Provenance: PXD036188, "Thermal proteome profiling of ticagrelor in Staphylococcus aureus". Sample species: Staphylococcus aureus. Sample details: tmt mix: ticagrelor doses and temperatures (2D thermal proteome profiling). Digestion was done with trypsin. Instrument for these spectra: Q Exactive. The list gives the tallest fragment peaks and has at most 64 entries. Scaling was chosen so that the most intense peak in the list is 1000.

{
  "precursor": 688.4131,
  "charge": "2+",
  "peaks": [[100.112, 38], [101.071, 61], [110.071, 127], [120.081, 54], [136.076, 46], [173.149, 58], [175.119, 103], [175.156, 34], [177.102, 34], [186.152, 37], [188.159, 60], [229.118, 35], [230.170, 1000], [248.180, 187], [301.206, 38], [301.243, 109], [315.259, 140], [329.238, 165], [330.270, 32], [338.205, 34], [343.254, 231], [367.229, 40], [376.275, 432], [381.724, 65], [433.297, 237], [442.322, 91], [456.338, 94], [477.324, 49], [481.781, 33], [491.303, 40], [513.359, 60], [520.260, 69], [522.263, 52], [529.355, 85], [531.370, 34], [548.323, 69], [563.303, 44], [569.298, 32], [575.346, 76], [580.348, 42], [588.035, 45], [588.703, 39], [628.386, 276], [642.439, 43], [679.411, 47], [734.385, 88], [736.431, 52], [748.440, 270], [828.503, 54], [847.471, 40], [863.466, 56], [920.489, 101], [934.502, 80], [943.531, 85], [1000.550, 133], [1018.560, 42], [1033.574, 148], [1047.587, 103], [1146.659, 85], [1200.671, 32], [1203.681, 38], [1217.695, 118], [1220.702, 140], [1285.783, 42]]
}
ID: [+229.1629]-VLSIADDGK[+229.1629] (prob. 99%)
Mods: a TMT 6/10/11-plex tag on the N-terminus and a TMT 6/10/11-plex tag on K9; Precursor error: -0.6 ppm; Neutral mass: 1374.812 Da
Annotated peaks: 230.170 whole tag, 301.243 a1, 329.238 b1, 376.275 y1, 433.297 y2, 442.322 b2, 529.355 b3, 548.323 y3, 642.439 b4, 679.411 parent-H2O 2+, 734.385 y5, 828.503 b6, 847.471 y6, 934.502 y7, 943.531 b7, 1000.550 b8, 1047.587 y8